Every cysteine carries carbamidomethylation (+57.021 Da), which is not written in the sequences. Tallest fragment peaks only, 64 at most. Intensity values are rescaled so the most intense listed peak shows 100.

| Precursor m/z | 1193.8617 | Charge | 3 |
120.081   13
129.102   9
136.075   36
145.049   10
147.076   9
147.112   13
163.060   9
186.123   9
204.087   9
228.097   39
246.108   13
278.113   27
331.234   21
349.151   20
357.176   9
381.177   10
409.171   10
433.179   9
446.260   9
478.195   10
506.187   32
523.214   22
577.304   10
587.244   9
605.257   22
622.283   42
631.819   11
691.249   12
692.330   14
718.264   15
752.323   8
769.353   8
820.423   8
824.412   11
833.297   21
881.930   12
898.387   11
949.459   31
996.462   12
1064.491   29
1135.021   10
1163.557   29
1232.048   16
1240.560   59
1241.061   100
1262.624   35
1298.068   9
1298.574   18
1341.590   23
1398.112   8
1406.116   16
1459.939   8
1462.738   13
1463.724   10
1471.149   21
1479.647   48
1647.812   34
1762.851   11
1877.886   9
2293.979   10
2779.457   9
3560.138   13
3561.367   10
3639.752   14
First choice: SSAYNVFESDPDFENDN[Deamidated]GQSIVVDEKDMDALK, near certain
Mods: deamidation on N17
Mass error: +3.2 ppm
Share of listed intensity explained: 83%
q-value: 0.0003
Neutral mass: 3578.563 Da
Residues the ladder does not order: S1-A3, P11-E14, G18-Q19, S20-I21, A30-L31
Ion assignments: 120.081: immonium F | 129.102: y1-H2O | 136.075: immonium Y | 147.076: a2 | 147.112: y1 | 228.097: b3-H2O | 246.108: b3 | 278.113: YN internal | 331.234: y3 | 349.151: AYN internal | 381.177: a4 | 409.171: b4 | 446.260: y4 | 506.187: b5-NH3 | 523.214: b5 | 577.304: y5 | 605.257: b6-NH3 | 622.283: b6 | 631.819: y11++ | 692.330: y6 | 718.264: PDFEND internal | 752.323: b7-NH3 | 769.353: b7 | 820.423: y7 | 824.412: y15++ | 881.930: y16++ | 898.387: b8 | 949.459: y8 | 996.462: y18++ | 1064.491: y9 | 1163.557: y10 | 1232.048: y22-NH3++ | 1240.560: y22++ | 1241.061: y22++ M+1 | 1262.624: y11 | 1298.068: y23++ | 1298.574: y23++ M+1 | 1341.590: y24++ | 1406.116: y25++ | 1462.738: y13 | 1471.149: y26-NH3++ | 1479.647: y26++ | 1647.812: y15 | 1762.851: y16 | 1877.886: y17

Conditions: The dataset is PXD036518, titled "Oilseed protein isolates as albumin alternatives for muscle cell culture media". Sample conditions: organism: Brassica napus; material: rapeseed protein isolate; extract: alkaline extraction, acid precipitation, soluble at pH 7.2, ultrafiltration 3 kDa. Digestion enzyme: trypsin. The peptide ions were fragmented by HCD; the mass spectrometer was Orbitrap Exploris 480.